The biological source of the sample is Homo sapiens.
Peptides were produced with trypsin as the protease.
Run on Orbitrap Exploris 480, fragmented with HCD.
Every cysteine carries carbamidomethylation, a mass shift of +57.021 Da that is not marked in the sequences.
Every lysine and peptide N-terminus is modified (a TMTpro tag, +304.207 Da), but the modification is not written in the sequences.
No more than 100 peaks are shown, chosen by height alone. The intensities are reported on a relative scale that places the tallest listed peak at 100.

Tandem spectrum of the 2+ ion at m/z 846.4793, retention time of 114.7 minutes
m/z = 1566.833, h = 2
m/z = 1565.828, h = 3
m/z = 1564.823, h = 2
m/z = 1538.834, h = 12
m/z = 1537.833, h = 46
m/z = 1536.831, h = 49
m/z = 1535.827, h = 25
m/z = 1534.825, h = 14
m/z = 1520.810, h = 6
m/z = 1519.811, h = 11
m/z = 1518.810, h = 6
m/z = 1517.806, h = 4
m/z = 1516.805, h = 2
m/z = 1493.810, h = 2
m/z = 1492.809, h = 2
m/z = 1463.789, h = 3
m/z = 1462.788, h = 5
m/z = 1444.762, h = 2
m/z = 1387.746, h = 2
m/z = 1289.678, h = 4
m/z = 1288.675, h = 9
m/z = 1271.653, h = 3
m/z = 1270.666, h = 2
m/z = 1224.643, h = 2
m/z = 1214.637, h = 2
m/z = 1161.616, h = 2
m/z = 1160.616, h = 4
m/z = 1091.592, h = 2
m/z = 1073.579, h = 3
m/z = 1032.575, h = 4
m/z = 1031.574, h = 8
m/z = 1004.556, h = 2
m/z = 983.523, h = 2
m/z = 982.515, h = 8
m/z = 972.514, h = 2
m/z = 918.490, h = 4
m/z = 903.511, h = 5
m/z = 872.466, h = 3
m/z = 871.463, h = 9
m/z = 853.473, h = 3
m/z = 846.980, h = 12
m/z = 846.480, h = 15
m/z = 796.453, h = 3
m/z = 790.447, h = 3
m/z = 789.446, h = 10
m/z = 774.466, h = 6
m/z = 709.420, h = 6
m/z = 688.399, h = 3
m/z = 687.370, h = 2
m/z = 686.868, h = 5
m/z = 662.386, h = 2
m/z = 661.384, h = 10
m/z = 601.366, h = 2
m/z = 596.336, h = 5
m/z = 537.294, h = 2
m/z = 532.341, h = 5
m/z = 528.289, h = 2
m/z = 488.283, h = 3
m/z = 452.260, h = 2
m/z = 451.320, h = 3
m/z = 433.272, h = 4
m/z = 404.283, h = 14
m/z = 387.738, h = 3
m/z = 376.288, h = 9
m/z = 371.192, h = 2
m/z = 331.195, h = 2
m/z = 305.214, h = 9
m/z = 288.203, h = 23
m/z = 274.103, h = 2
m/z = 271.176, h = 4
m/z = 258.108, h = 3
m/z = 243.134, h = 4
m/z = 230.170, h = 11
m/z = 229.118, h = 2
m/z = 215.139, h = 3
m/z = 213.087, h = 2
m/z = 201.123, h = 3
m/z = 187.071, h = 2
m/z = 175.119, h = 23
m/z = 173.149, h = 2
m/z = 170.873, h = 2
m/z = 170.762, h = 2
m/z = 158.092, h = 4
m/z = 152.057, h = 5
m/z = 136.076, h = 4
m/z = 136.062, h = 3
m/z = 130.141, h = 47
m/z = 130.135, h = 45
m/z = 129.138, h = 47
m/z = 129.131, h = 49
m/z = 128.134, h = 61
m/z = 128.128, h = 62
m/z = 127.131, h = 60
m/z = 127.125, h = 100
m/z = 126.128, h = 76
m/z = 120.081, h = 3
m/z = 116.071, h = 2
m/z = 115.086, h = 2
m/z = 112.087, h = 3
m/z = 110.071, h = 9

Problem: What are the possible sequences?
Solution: VQELETSLAELR - 99%

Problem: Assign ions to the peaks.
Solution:
127.13	tag reporter
126.13	tag reporter
128.13	tag reporter
128.13	tag reporter
127.13	tag reporter
129.13	tag reporter
130.14	tag reporter
129.14	tag reporter
130.14	tag reporter
288.20	y2
175.12	y1
846.48	parent^2
404.28	b1
846.98	parent^2 13C
661.38	b3
789.45	y7
305.21	tag ion
376.29	a1
1288.68	y11
1031.57	y9
774.47	b4
903.51	b5
532.34	b2
158.09	y1-NH3
1160.62	y10
1289.68	y11 13C
271.18	y2-NH3
918.49	y8
1032.58	y9 13C
688.40	y6
488.28	y4
790.45	y7 13C
1073.58	b7-H2O
1271.65	y11-NH3
112.09	imm R-NH3
1091.59	b7
601.37	y5
1270.67	y11-H2O
662.39	b3 13C
371.19	internal QEL
1004.56	b6
1161.62	y10 13C
Probable co-eluting peptide: QYLSGELEVELTPQGTLAER/3 at m/z 846.45, with b2 596.34, b3 709.42, b4 796.45, b5 853.47, y8 871.46, y9 972.51, b6 982.52, y11 1214.64, b8 1224.64, b11 1565.83